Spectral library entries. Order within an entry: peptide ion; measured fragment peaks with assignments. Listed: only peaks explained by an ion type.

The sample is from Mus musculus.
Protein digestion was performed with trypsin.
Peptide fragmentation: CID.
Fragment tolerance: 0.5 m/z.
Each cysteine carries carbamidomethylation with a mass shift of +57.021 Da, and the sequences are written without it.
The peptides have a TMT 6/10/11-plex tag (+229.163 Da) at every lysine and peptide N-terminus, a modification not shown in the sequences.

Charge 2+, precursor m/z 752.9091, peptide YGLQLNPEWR
361.3 68 y2
365.3 7 a1
393.3 26 b1
450.3 8 b2
535.3 53 a3
563.3 15 b3
570.3 16 y4-NH3
587.3 19 y4
691.3 21 b4
701.3 12 y5
744.0 37 precursor-H2O^2
804.4 17 b5
814.3 8 y6
918.5 54 b6
919.3 7 b6 isotope
942.5 17 y7
1112.6 27 y9
1144.7 100 b8
1330.6 9 b9
Estimated confidence: firm, 99%

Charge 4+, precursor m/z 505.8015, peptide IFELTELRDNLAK
224.2 13 y2^2
376.3 91 y1
377.3 18 y1 isotope
417.4 28 b5^2
430.4 26 y9^3 or y2-NH3
447.3 72 y2
448.3 19 y2 isotope
472.9 50 b6-H2O^2 or y6^2
481.8 15 b6^2
501.3 18 precursor-H2O^4
530.0 38 y7^2
594.5 38 y8^2
619.2 15 b3
620.2 5 b3 isotope
645.0 61 y9^2
722.0 21 b10-H2O^2
731.2 100 b10^2
778.6 16 b11-H2O^2
787.6 75 b11^2
Estimated confidence: firm, 99%

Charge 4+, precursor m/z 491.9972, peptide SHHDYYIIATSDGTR
333.1 8 y3
410.8 2 y8^2
443.9 20 b9^3
448.2 15 y4
454.1 6 b2
487.5 100 precursor-H2O^4
516.9 18 b6^2
535.2 10 y5
573.3 58 b7^2
629.9 21 b8^2
636.2 9 y6
665.4 17 b9^2
Estimated confidence: firm, 99%

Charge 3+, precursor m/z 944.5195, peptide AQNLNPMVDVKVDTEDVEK
376.2 10 y1
505.2 5 y2
543.1 7 b3
604.2 27 y3
605.3 9 y3 isotope
656.3 9 b4 or b10^2
719.2 11 y4
760.7 4 y9^2
770.2 28 b5
771.2 14 b5 isotope
810.6 100 y10^2
835.0 29 b11^2
868.1 17 y11^2
884.8 21 b12^2
949.2 21 y6
950.2 13 y6 isotope
992.2 5 b14^2
1031.7 48 y14^2
1057.0 11 b15^2
1064.3 12 y7
1065.3 6 y7 isotope
1088.8 10 y15^2
1097.2 4 b8
1105.4 12 b16-H2O^2
1114.8 65 b16^2
1145.3 9 y16^2 or y8-H2O
1163.5 12 y8
1164.6 9 y8 isotope
1202.4 9 y17^2
1212.3 24 b9
1228.6 20 b18^2
Estimated confidence: firm, 99%